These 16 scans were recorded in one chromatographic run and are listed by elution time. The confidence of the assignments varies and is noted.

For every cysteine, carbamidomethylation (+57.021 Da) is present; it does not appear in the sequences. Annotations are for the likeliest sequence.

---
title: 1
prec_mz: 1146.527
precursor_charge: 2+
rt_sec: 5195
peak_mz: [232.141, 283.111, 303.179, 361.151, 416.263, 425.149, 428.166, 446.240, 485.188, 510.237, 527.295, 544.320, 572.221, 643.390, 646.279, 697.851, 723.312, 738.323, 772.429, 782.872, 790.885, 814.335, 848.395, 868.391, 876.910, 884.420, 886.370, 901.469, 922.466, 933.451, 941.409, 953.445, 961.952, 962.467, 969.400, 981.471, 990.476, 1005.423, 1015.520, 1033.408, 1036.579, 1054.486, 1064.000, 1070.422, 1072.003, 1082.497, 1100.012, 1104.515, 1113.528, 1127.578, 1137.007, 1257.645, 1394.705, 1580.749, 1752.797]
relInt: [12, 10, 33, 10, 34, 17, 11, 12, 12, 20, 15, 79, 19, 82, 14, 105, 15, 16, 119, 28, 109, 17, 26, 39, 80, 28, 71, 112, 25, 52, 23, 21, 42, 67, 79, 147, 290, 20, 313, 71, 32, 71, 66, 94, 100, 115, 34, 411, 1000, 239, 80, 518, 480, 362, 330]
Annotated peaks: {"232.141": "y2", "303.179": "y3", "416.263": "y4", "544.320": "y5", "643.390": "y6", "772.429": "y7", "901.469": "y8", "1015.520": "y9", "1257.645": "y11", "1394.705": "y12", "697.851": "y12 2+", "1580.749": "y14", "790.885": "y14 2+", "848.395": "y15 2+", "1752.797": "y16", "876.910": "y16 2+", "933.451": "y17 2+", "961.952": "y18 2+", "990.476": "y19 2+", "1072.003": "y20 2+", "425.149": "b4", "1033.408": "b10", "527.295": "y5-NH3", "868.391": "y16-NH3 2+", "953.445": "y18-NH3 2+", "981.471": "y19-H2O 2+", "361.151": "b4-CH4SO", "646.279": "b7-CH4SO", "969.400": "b10-CH4SO", "283.111": "a2", "1113.528": "p-CH4SO 2+", "1137.007": "p-NH3 2+"}
Matches:
1) M[Oxidation]YGGLGDGEHLENEEVQIAGR as its M+2 isotope (99%)
Explained intensity: 77%; From protein: Lysine--tRNA ligase (BN1205_043580, B9Q018)

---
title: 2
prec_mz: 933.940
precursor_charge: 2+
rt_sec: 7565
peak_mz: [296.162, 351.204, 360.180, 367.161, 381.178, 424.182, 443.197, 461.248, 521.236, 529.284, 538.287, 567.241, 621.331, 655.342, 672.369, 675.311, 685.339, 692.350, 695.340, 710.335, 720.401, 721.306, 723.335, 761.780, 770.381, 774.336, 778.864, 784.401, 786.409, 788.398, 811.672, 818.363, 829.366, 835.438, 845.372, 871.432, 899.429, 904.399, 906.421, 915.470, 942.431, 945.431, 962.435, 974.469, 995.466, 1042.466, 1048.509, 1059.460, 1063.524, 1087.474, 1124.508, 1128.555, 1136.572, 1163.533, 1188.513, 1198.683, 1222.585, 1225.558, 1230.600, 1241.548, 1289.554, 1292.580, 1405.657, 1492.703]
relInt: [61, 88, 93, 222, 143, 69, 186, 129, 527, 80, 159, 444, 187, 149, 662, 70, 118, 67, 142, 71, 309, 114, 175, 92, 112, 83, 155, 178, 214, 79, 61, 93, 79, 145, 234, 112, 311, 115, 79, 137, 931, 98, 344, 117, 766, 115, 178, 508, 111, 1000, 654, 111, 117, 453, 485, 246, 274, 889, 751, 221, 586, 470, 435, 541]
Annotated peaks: {"672.369": "y6", "786.409": "y7", "1048.509": "y9", "1163.533": "y10", "1292.580": "y11", "1405.657": "y12", "818.363": "b7", "655.342": "y6-NH3", "915.470": "y8-H2O", "296.162": "b3-H2O", "443.197": "b4-H2O"}
Matches:
1) EIAM[Oxidation]LEDDFNPNSINK as its M+1 isotope (90%)
Explained intensity: 18%

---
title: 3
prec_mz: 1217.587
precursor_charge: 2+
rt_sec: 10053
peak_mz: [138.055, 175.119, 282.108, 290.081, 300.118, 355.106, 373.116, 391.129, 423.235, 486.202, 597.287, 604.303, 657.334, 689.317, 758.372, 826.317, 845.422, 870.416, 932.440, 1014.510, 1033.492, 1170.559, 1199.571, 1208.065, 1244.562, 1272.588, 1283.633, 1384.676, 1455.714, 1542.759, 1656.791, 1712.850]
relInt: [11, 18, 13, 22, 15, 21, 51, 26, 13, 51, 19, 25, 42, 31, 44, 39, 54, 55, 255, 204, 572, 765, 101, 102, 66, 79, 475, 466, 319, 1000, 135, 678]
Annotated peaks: {"175.119": "y1", "423.235": "y3", "657.334": "y5", "758.372": "y6", "845.422": "y7", "932.440": "y8", "1033.492": "y9", "1170.559": "y10", "1283.633": "y11", "1384.676": "y12", "1455.714": "y13", "1542.759": "y14", "1712.850": "y16", "290.081": "b2", "391.129": "b3", "373.116": "b3-H2O", "486.202": "b4-H2O", "1244.562": "b12-NH3"}
Matches:
1) ECTLNTGLSATLHTSSTSFTFR as its M+3 isotope (95%)
Explained intensity: 85%

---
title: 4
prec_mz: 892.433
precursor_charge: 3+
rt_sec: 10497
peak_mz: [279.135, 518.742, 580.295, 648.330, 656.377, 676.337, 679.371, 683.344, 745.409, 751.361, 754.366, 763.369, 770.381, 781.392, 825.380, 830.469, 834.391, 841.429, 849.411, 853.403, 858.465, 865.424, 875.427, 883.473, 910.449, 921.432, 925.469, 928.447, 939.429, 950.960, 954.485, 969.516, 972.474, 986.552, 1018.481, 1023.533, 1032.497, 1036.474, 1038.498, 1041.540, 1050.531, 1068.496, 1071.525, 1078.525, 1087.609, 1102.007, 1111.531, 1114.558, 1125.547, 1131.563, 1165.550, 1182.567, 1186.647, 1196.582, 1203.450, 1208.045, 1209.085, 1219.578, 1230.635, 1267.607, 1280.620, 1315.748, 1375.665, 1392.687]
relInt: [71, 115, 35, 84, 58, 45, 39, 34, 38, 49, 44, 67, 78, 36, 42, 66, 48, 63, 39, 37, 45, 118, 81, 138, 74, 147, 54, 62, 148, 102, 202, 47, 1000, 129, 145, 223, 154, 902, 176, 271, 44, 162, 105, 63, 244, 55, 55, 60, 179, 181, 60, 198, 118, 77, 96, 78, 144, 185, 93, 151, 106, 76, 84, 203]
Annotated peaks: {"939.429": "y7", "1036.474": "y8", "518.742": "y8 2+", "683.344": "b6", "770.381": "b7", "883.473": "b8", "1041.540": "b10", "875.427": "y7-CH4SO", "972.474": "y8-CH4SO", "1023.533": "b10-H2O"}
Matches:
1) IFLGDHSLASPTGENVPCM[Oxidation]WGTLR as its M+1 isotope (80%)
2) IFLGDHSLASPTGEN[Deamidated]VPCM[Oxidation]WGTLR (5%)

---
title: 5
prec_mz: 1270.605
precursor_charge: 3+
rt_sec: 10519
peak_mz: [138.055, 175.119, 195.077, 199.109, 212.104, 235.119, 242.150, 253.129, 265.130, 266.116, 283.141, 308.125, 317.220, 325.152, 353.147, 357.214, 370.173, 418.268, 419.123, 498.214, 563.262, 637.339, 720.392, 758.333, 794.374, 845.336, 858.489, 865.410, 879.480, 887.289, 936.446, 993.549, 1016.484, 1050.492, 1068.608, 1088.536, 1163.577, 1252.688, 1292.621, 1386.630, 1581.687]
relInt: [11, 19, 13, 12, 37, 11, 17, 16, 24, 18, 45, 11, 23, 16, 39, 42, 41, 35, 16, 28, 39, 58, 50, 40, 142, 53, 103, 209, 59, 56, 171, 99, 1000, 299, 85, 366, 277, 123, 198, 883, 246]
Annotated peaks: {"317.220": "y3", "418.268": "y4", "794.374": "y7", "865.410": "y8", "936.446": "y9", "1050.492": "y10", "1163.577": "y11", "1292.621": "y12", "1581.687": "y14", "357.214": "b3", "993.549": "b9", "419.123": "CEE internal"}
Matches:
1) KIDPPSQLNTLM[Oxidation]MSSQAQLQCEEINAACSETLGK as its M+1 isotope (45%)
2) KIDPPSQLNTLMM[Oxidation]SSQAQLQCEEINAACSETLGK as its M+1 isotope (40%)

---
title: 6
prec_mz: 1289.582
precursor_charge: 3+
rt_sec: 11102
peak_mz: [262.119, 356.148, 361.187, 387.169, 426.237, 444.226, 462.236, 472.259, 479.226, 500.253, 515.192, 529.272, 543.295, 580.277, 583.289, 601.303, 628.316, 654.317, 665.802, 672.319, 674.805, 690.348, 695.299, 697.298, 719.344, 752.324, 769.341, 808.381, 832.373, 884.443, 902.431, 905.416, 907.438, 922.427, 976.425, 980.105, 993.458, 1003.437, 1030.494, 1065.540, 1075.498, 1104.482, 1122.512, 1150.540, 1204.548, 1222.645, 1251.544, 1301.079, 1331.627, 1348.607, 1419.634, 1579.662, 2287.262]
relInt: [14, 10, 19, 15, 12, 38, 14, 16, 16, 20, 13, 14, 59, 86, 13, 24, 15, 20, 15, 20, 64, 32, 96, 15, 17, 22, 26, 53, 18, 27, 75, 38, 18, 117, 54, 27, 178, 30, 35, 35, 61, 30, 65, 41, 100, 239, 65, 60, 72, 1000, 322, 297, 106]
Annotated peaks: {"479.226": "y4", "580.277": "y5", "695.299": "y6", "808.381": "y7", "922.427": "y8", "993.458": "y9", "1122.512": "y10", "1251.544": "y11", "1348.607": "y12", "674.805": "y12 2+", "1419.634": "y13", "1579.662": "y14", "262.119": "b2", "361.187": "b3", "462.236": "b4", "690.348": "b6", "1150.540": "b11", "905.416": "y8-NH3", "1104.482": "y10-H2O", "665.802": "y12-H2O 2+", "444.226": "b4-H2O", "543.295": "b5-H2O", "832.373": "b7-H2O", "976.425": "b9-H2O", "1075.498": "b10-H2O", "1204.548": "b12-NH3", "387.169": "PMTG internal", "500.253": "PMTGI internal", "601.303": "PMTGIT internal"}
Matches:
1) NFVTVECGSVGAPMTGITTAEYCAPEEANLDTCTAK as its M+2 isotope (90%)
Explained intensity: 76%

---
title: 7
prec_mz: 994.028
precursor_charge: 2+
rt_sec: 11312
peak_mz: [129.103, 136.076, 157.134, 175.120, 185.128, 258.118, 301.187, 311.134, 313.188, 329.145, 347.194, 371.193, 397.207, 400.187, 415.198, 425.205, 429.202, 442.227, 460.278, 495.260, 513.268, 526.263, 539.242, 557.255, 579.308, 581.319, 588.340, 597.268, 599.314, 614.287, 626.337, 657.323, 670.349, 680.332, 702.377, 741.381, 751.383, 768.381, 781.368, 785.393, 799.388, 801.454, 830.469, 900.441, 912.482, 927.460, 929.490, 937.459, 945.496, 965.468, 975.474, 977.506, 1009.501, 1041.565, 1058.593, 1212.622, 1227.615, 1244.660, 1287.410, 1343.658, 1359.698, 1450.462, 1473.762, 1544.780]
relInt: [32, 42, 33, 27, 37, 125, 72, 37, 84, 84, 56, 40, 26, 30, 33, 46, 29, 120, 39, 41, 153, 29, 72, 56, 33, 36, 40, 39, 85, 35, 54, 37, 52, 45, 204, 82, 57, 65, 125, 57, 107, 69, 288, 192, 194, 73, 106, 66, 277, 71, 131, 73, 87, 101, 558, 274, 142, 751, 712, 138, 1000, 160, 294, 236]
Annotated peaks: {"347.194": "y3", "460.278": "y4", "588.340": "y5", "702.377": "y6", "830.469": "y7", "945.496": "y8", "1058.593": "y9", "1244.660": "y10", "1359.698": "y11", "185.128": "b2", "313.188": "b3", "442.227": "b4", "513.268": "b5", "741.381": "b7", "927.460": "b8", "129.103": "y1-H2O", "1041.565": "y9-NH3", "425.205": "b4-NH3", "495.260": "b5-H2O", "157.134": "a2", "311.134": "QEA-H2O internal", "329.145": "QEA internal", "371.193": "IQE internal", "415.198": "LDW internal", "429.202": "EALD internal"}
Matches:
1) AIQEALDWLDKNQLAEK as its M+2 isotope (99%)
Explained intensity: 50%; From protein: Heat shock protein 70, putative (BN1205_021100, A0A0F7V4M1)

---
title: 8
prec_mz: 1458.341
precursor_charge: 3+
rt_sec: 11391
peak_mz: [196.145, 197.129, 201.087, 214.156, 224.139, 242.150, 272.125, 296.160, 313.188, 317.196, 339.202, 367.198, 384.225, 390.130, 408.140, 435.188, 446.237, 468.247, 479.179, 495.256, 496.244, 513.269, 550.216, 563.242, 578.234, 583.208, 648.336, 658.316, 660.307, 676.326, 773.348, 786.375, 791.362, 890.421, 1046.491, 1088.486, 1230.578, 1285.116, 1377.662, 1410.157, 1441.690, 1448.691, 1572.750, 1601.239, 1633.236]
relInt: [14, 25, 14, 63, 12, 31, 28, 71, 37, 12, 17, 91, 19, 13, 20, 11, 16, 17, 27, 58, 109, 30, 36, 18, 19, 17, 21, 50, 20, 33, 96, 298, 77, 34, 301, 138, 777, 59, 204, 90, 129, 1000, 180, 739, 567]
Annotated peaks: {"317.196": "y3", "446.237": "y4", "786.375": "y7", "1046.491": "y9", "1230.578": "y11", "1377.662": "y12", "1448.691": "y13", "1441.690": "y26 2+", "1633.236": "y30 2+", "242.150": "b2", "313.188": "b3", "384.225": "b4", "513.269": "b5", "676.326": "b6", "791.362": "b7", "890.421": "b8", "224.139": "b2-H2O", "296.160": "b3-NH3", "367.198": "b4-NH3", "495.256": "b5-H2O", "496.244": "b5-NH3", "658.316": "b6-H2O", "773.348": "b7-H2O", "1088.486": "b10-H2O", "214.156": "a2", "648.336": "a6", "201.087": "AE internal", "272.125": "AAE internal", "390.130": "EYD-H2O internal", "408.140": "EYD internal", "435.188": "AAEY internal", "479.179": "AEYD internal"}
Matches:
1) QIAAEYDVTDGPNDQGEM[Oxidation]YTRPGILGDAFPSPYPNEEAAR as its M+2 isotope (70%)
2) QIAAEYDVTDGPNDQGEMYTRP[Oxidation]GILGDAFPSPYPNEEAAR as its M+2 isotope (20%)
From protein: Cytochrome C1, putative (BN1205_005450, A0A125YTU4)

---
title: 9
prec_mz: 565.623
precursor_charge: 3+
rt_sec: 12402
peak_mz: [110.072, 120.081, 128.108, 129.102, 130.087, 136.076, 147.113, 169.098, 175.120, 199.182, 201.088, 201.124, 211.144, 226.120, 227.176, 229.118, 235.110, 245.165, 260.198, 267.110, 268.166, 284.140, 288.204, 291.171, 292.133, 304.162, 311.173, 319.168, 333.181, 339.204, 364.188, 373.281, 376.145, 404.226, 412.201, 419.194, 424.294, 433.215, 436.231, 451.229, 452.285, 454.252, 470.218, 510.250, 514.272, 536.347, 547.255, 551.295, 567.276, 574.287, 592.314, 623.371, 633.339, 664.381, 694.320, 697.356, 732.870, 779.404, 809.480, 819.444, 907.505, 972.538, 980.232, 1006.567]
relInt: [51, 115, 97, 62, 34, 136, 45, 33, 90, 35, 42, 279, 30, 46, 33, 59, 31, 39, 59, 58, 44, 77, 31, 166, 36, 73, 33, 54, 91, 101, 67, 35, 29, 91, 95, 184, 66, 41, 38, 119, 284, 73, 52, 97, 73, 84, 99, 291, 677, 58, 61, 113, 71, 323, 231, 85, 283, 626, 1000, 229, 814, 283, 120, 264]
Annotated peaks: {"175.120": "y1", "404.226": "y4", "551.295": "y5", "664.381": "y6", "779.404": "y7", "907.505": "y8", "454.252": "y8 2+", "1006.567": "y9", "697.356": "y12 2+", "732.870": "y13 2+", "229.118": "b2", "201.124": "a2", "120.081": "imm(F)"}
Matches:
1) DLAEEEVKDLFASAR as its M+2 isotope (99%)
Explained intensity: 37%; From protein: Bis(5'-adenosyl)-triphosphatase, putative (BN1205_011210, B9QIC9)

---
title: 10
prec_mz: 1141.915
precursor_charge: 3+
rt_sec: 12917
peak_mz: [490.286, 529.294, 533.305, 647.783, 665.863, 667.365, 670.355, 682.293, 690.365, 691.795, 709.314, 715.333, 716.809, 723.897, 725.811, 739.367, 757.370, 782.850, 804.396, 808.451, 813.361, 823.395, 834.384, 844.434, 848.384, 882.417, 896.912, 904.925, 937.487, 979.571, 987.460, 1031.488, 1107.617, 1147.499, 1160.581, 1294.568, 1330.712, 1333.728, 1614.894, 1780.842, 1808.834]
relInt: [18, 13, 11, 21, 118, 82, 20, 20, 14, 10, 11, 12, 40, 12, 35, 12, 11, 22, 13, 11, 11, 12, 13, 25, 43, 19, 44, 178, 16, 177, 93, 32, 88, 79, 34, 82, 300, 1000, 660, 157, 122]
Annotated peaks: {"533.305": "y5", "670.355": "y6", "979.571": "y9", "490.286": "y9 2+", "1107.617": "y11", "1333.728": "y13", "667.365": "y13 2+", "723.897": "y14 2+", "1614.894": "y16", "529.294": "b4", "757.370": "b7", "987.460": "b9", "1147.499": "b10", "1294.568": "b11", "647.783": "b11 2+", "848.384": "b15 2+", "1808.834": "b16", "904.925": "b16 2+", "739.367": "b7-H2O", "682.293": "b12-H2O 2+", "725.811": "b13-H2O 2+", "782.850": "b14-NH3 2+", "1780.842": "a16"}
Matches:
1) RFPQGGNTECFSSLNLPALPEGAPVLHSTAVR as its M+1 isotope (90%)
Explained intensity: 80%

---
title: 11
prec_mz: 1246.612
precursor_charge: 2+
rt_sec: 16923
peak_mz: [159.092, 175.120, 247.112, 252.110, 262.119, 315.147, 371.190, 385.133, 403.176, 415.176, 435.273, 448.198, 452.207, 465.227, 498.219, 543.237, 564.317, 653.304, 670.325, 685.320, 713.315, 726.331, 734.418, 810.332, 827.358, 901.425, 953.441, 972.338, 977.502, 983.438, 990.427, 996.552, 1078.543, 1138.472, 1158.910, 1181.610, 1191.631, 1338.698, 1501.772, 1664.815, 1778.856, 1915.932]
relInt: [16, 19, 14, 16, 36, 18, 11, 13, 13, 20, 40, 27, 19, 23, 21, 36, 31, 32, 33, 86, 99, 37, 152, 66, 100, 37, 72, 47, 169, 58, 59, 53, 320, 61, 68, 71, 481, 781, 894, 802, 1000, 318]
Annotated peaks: {"175.120": "y1", "435.273": "y3", "564.317": "y4", "734.418": "y6", "977.502": "y8", "1078.543": "y9", "1191.631": "y10", "1338.698": "y11", "1501.772": "y12", "1664.815": "y13", "1778.856": "y14", "1915.932": "y15", "262.119": "b2", "448.198": "b3", "713.315": "b5", "827.358": "b6", "990.427": "b7", "810.332": "b6-NH3", "685.320": "a5", "252.110": "HN internal", "315.147": "WQ internal", "159.092": "imm(W)"}
Matches:
1) FNWQHNYYFLTNEGIEFLR as its M+1 isotope (90%)
Explained intensity: 88%; From protein: Ribosomal protein RPS10 (BN1205_055450, B9PX63)

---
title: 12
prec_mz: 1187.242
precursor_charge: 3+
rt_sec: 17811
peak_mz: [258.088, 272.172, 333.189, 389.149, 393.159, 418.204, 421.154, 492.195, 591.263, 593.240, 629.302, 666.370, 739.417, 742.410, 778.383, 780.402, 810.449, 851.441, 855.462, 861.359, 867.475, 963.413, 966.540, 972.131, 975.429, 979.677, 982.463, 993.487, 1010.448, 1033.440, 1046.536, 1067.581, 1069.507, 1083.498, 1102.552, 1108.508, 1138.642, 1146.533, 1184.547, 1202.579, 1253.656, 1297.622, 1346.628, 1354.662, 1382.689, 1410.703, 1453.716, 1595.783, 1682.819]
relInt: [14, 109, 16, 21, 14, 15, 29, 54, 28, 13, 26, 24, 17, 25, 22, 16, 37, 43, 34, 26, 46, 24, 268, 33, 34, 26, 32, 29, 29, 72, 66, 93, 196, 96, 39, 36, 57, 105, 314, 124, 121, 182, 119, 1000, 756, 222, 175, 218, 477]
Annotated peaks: {"272.172": "y2", "629.302": "y6", "855.462": "y8", "1354.662": "y13", "1453.716": "y14", "739.417": "b7", "810.449": "b8", "867.475": "b9", "966.540": "b10", "1067.581": "b11", "1138.642": "b12", "1253.656": "b13", "1382.689": "b14", "333.189": "b4-H2O", "421.154": "PCY internal", "492.195": "PCYA internal", "591.263": "PCYAV internal"}
Matches:
1) VPGPIQFAGVTADEPCYAVMVPSAEDLLAGNDPR as its M+3 isotope (90%)
Explained intensity: 51%; From protein: Probable ATP-dependent 6-phosphofructokinase (BN1205_090400, B6KFH7)

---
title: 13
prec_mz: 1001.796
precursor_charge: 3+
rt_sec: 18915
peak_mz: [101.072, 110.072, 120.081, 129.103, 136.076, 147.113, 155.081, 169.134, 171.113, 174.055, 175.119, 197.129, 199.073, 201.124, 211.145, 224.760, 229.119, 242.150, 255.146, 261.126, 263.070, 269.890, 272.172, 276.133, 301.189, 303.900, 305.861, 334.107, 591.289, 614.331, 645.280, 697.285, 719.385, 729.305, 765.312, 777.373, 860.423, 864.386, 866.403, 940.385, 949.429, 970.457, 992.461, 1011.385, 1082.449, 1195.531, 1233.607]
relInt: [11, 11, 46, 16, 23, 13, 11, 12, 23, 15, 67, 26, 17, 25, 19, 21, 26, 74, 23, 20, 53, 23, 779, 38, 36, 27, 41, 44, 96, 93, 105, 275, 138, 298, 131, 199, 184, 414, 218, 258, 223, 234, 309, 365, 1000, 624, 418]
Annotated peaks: {"175.119": "y1", "272.172": "y2", "591.289": "y5", "777.373": "y6", "864.386": "y7", "992.461": "y8", "1233.607": "y10", "1011.385": "b10", "1082.449": "b11", "1195.531": "b12", "729.305": "b14 2+", "949.429": "b18 2+", "255.146": "y2-NH3", "242.150": "LQ internal", "261.126": "IM[Oxidation] internal", "263.070": "M[Oxidation]D internal", "334.107": "M[Oxidation]DA internal", "101.072": "imm(Q)", "110.072": "imm(H)", "120.081": "imm(F)"}
Matches:
1) VSGEEGHDEAAIM[Oxidation]DALQQLQSWGFDPR as its M+1 isotope (90%)
Explained intensity: 71%; From protein: Putative GCN1 (BN1205_024090, A0A0F7UX84)

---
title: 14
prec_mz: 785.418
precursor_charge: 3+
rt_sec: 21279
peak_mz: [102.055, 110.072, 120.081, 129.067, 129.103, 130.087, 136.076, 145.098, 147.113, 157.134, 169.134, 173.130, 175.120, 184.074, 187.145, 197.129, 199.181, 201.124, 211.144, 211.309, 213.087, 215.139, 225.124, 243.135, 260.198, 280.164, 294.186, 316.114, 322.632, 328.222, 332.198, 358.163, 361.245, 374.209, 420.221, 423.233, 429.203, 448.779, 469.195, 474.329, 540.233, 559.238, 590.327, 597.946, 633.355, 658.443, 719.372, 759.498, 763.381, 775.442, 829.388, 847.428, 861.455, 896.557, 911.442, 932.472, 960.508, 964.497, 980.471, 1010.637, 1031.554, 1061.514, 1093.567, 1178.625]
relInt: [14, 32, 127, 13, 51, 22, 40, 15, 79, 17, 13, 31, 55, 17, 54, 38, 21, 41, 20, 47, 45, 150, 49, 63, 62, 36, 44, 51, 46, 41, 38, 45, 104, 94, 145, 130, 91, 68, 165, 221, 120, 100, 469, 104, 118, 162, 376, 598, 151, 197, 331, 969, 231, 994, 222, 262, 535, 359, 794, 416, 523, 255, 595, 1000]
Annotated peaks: {"175.120": "y1", "420.221": "y4", "590.327": "y6", "719.372": "y7", "847.428": "y8", "960.508": "y9", "1031.554": "y10", "1178.625": "y11", "374.209": "b3", "861.455": "b7", "932.472": "y17-H2O 2+", "199.181": "a2", "173.130": "IS-CO internal", "201.124": "IS internal", "332.198": "AIF internal", "102.055": "imm(E)", "120.081": "imm(F)", "136.076": "imm(Y)"}
Matches:
1) LLM[Oxidation]PYLNEAIFALQEGISSAR as its M+2 isotope (99%)
Explained intensity: 40%; From protein: 3-hydroxyacyl-CoA dehydrogenase, NAD binding domain-containing protein (BN1205_023680, B6KJQ6)

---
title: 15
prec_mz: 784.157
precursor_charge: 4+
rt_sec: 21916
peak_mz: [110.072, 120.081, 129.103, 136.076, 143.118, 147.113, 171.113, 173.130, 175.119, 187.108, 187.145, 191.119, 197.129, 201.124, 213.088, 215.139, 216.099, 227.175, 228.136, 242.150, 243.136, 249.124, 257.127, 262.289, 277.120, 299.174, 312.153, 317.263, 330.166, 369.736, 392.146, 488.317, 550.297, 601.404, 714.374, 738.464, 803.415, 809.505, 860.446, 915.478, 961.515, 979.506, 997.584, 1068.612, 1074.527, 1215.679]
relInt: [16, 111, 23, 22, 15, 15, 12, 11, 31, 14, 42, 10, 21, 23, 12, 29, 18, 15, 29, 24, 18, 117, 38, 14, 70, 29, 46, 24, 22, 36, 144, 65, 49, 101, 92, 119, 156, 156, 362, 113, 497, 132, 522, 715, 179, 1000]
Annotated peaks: {"175.119": "y1", "488.317": "y4", "601.404": "y5", "738.464": "y6", "369.736": "y6 2+", "809.505": "y7", "997.584": "y9", "1068.612": "y10", "1215.679": "y11", "277.120": "b2", "392.146": "b3", "249.124": "a2", "173.130": "VT-CO internal", "201.124": "VT internal", "216.099": "TN internal", "227.175": "LL internal", "228.136": "NL internal", "242.150": "IQ internal", "299.174": "NLA internal", "110.072": "imm(H)", "120.081": "imm(F)"}
Matches:
1) FEDVTNFGVTHMIQNLAFASTAHLSLLR as its M+1 isotope (80%)

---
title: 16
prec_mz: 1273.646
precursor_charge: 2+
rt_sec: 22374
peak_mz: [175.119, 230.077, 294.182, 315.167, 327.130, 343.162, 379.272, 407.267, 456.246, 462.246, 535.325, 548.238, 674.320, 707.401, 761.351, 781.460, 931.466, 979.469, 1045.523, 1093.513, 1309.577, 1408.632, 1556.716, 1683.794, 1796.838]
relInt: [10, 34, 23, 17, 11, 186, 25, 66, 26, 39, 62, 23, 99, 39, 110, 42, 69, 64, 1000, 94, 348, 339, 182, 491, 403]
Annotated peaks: {"175.119": "y1", "462.246": "y3", "674.320": "y5", "761.351": "y6", "979.469": "y8", "1093.513": "y9", "1309.577": "y11", "1408.632": "y12", "1683.794": "y14", "1796.838": "y15", "1045.523": "y18 2+", "230.077": "b2", "343.162": "b3", "456.246": "b4", "315.167": "a3", "294.182": "PPV internal", "407.267": "LPPV internal", "535.325": "PPVIQ internal"}
Matches:
1) NDILPPVIQFVSENFASPDWTR as its M+1 isotope (99%)
Explained intensity: 90%; From protein: HEAT repeat-containing protein (BN1205_012790, B9PYG8)

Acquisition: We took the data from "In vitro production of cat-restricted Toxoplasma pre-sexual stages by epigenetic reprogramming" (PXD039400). The study's record names Homo sapiens and Toxoplasma gondii RH. For digestion, trypsin was used. Spectra were acquired on Q Exactive HF.